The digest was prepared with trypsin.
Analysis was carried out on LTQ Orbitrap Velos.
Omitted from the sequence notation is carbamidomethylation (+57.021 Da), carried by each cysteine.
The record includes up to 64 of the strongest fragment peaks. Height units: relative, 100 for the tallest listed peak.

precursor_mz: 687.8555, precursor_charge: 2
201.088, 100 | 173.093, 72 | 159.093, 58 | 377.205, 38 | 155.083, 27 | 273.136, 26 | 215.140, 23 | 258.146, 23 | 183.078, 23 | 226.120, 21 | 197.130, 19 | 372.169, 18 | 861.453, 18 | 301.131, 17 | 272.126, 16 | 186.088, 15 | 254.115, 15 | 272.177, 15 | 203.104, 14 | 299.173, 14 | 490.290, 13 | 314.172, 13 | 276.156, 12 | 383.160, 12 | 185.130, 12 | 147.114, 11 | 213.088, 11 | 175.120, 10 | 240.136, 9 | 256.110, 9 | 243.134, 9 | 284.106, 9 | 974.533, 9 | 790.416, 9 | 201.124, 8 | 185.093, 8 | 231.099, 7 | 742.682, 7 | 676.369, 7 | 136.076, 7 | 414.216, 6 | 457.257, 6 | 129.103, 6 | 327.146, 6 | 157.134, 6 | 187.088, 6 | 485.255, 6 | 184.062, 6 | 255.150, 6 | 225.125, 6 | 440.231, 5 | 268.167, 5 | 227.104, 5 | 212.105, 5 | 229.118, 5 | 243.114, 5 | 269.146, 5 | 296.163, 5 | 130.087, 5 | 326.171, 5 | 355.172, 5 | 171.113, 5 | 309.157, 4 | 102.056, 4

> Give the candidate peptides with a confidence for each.
EAAELANWITEK (99%)

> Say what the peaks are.
201.088 -> b2, 173.093 -> a2, 159.093 -> imm(W), 377.205 -> y3, 273.136 -> int NW-CO, 215.140 -> int IT, 258.146 -> y2-H2O, 183.078 -> b2-H2O, 197.130 -> int IT-H2O, 372.169 -> int ANW, 861.453 -> y7, 301.131 -> int NW, 272.126 -> b3, 186.088 -> int AN, 254.115 -> b3-H2O, 203.104 -> int TE-CO, 299.173 -> int LAN, 490.290 -> y4, 314.172 -> int AEL, 276.156 -> y2, 383.160 -> b4-H2O, 185.130 -> int LA, 147.114 -> y1, 213.088 -> int TE-H2O, 243.134 -> int EL, 974.533 -> y8, 790.416 -> y6, 231.099 -> int TE, 676.369 -> y5, 414.216 -> int NWI, 129.103 -> y1-H2O, 157.134 -> int LA-CO, 485.255 -> int LANW, 225.125 -> int EL-H2O, 296.163 -> int AEL-H2O, 130.087 -> y1-NH3, 102.056 -> a1

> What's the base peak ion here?
The peak at m/z 201.088 comes from b2, that is, the first 2 residues (EA), charge 1+.

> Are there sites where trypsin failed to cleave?
No missed sites.

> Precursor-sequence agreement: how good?
The mass error is +10.0 ppm, as the calculated m/z is 687.8486.

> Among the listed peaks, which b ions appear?
b2 and b3.